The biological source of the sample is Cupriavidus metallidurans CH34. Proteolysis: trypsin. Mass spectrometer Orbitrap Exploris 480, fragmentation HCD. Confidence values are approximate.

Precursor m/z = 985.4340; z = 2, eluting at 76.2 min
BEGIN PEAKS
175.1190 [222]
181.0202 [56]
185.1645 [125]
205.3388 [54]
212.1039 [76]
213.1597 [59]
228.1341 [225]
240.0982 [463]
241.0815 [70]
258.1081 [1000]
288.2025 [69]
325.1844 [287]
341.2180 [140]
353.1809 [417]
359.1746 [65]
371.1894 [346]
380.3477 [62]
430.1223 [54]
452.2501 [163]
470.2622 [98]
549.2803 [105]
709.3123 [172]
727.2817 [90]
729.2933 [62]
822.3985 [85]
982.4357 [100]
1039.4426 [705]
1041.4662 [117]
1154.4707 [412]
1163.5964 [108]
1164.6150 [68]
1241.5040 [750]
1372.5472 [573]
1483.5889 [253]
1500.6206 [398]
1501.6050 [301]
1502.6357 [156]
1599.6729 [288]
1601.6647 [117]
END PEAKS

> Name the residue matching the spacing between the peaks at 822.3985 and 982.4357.
They sit 160.0372 apart, and that matches cysteine (C) with carbamidomethylation (residue mass 160.0306).

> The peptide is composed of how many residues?
The peptide is 16 residues long.

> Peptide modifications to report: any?
Yes, it bears deamidation on N8, carbamidomethylation on C10, carbamidomethylation on C12 and carbamidomethylation on C13.

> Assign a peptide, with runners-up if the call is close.
EQIVQMSN[Deamidated]GC[Carbamidomethyl]IC[Carbamidomethyl]C[Carbamidomethyl]TIR (very strong, 99%)

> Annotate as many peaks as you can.
| m/z | ion |
|---|---|
| 175.12 | y(1) |
| 185.16 | internal IV-CO |
| 213.16 | internal IV |
| 228.13 | internal VQ |
| 240.10 | b(2)-H2O |
| 241.08 | b(2)-NH3 |
| 258.11 | b(2) |
| 288.20 | y(2) |
| 341.22 | internal QIV |
| 353.18 | b(3)-H2O |
| 359.17 | internal VQM |
| 371.19 | b(3) |
| 452.25 | b(4)-H2O |
| 470.26 | b(4) |
| 549.28 | y(4) |
| 709.31 | y(5) |
| 822.40 | y(6) |
| 982.44 | y(7) |
| 1039.44 | y(8) |
| 1154.47 | y(9) |
| 1241.50 | y(10) |
| 1372.55 | y(11) |
| 1483.59 | y(12)-NH3 |
| 1599.67 | y(13) |

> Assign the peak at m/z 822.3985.
m/z 822.3985 = y(6); the last 6 residues (ICCTIR), charge 1+.